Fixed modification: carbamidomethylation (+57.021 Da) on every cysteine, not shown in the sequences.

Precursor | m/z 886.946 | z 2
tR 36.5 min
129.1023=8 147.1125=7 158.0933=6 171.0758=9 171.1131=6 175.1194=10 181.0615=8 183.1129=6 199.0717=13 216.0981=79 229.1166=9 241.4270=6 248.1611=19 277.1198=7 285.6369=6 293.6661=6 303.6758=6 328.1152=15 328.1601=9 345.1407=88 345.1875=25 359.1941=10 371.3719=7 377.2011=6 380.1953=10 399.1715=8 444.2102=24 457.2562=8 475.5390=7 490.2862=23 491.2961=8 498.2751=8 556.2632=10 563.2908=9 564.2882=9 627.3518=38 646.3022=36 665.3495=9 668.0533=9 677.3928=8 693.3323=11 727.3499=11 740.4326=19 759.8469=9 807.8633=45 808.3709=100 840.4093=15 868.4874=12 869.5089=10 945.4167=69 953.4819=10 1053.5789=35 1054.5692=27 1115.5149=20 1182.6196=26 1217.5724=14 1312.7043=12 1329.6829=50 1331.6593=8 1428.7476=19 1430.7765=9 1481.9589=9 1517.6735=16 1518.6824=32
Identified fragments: 147.1125 = y1 +K; 248.1611 = y2 +T; 377.2011 = y3 +E; 490.2862 = y4 +L; 627.3518 = y5 +H; 740.4326 = y6 +I; 868.4874 = y7 +Q; 1053.5789 = y9 +GQ; 1182.6196 = y10 +E; 1329.6829 = y11 +F; 665.3495 = y11^2; 1428.7476 = y12 +V; 216.0981 = b2 +SQ; 345.1407 = b3 +E; 444.2102 = b4 +V; 129.1023 = y1-H2O; 359.1941 = y3-H2O; 199.0717 = b2-NH3; 328.1152 = b3-NH3; 229.1166 = int(EV); 277.1198 = int(FE); 380.1953 = int(HLE)
Assignment: SQEVFEGQQIHLETK
Reliability: firm, 99%
Next best: none found
Monoisotopic mass: 1771.8741 Da

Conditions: Peptides were generated by digestion with trypsin. Fragmentation mode: HCD.